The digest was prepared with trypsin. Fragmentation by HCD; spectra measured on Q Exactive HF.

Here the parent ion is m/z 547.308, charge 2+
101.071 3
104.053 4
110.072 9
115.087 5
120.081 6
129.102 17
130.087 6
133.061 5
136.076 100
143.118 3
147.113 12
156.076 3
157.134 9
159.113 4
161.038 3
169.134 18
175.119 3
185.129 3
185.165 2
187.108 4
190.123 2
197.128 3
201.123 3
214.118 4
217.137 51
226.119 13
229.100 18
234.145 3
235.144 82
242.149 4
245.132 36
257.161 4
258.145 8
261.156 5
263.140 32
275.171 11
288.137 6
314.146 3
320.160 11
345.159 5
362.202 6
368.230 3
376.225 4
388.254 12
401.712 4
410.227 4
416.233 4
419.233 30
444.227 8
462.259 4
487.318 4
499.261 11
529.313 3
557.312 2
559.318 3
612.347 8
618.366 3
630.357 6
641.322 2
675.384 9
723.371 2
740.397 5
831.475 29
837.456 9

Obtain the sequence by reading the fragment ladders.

The precursor at m/z 547.308, charge 2+, has a neutral mass of 1092.601 Da.

Reading from the C-terminal end, the y series starts at water plus a proton (19.018):
y1 147.113: +128.095 = K
y2 275.171: +128.058 = Q
y3 388.254: +113.083 = L/I
y4 487.318: +99.064 = V
y5 618.366: +131.048 = M
y6 675.384: +57.018 = G
y? 831.475: +156.091 = a gap that may be R, or G + V (this step gives no order)
Whole peptide (MH+) minus the last y ion: 262.13 = a gap that may be V + Y (this step gives no order)

Beginning at a proton (1.007), read the b ions from the N-terminus:
b2 263.140: +262.133 = a gap that may be V + Y (this step gives no order)
b3 320.160: +57.020 = G
b4 419.233: +99.073 = V

Combined: [gap 262.133]GVGMVLQK. These steps give only the mass of each gap. L is written for L/I.

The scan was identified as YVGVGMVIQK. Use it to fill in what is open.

YV weighs 262.132, for the gap of 262.133.
The whole peptide comes to 1092.600 Da, against 1092.601 measured.

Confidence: almost certain
Fragment assignments:
ion	m/z
immonium Q	101.07
immonium M	104.05
y1-18	129.10
y1-17	130.09
immonium Y	136.08
y1	147.11
internal-GVG	214.12
a2	235.14
internal-IQ	242.15
b2-18	245.13
y2-18	257.16
y2-17	258.15
b2	263.14
y2	275.17
internal-VGM	288.14
b3	320.16
internal-GVGM	345.16
y3	388.25
b4	419.23
y4	487.32
y5	618.37
y6	675.38
y8	831.48